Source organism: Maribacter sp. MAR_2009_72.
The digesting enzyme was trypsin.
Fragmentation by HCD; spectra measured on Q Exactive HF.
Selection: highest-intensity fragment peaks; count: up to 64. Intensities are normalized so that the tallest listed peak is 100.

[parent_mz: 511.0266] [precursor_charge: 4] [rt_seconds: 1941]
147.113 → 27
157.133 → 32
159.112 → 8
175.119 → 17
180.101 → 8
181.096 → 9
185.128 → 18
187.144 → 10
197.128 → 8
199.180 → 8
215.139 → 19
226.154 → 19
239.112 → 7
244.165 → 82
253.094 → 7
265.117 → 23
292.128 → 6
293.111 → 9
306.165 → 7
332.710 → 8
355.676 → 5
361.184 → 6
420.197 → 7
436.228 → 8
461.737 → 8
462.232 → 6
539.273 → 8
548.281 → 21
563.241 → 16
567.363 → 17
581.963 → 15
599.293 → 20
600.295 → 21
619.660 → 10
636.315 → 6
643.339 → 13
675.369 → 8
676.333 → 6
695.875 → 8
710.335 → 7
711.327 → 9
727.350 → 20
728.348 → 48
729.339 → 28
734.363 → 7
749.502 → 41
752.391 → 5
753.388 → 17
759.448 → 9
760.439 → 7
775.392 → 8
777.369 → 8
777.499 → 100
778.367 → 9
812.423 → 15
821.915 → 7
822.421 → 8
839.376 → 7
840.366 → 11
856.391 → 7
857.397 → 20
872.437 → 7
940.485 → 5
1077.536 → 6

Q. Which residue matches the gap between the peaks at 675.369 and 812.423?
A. gap=137.054; residue=histidine (H); residue mass=137.059

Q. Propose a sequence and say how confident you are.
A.
  LALTHDTLVHQHDVNSIK - firm, 99%

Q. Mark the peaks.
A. 147.11 is y1 | 157.13 is a2 | 185.13 is b2 | 461.74 is y8-H2O^2 | 462.23 is y8-NH3^2 | 539.27 is y9^2 | 548.28 is y14^3 | 581.96 is y15^3 | 619.66 is y16^3 | 643.34 is y17^3 | 675.37 is y6 | 695.88 is y12^2 | 752.39 is b7 | 753.39 is y13^2 | 812.42 is y7 | 821.92 is y14^2 | 822.42 is y14^2 isotope | 872.44 is y15^2 | 940.49 is y8 | 1077.54 is y9

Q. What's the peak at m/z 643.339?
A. m/z: 643.339 | Ion: y17^3 | Description: the last 17 residues (ALTHDTLVHQHDVNSIK), charge 3+

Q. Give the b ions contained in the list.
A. b2 and b7.

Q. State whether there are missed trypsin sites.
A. Zero.

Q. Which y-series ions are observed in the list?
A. y1, y6, y7, y8, y9, y12, y13, y14, y15, y16 and y17.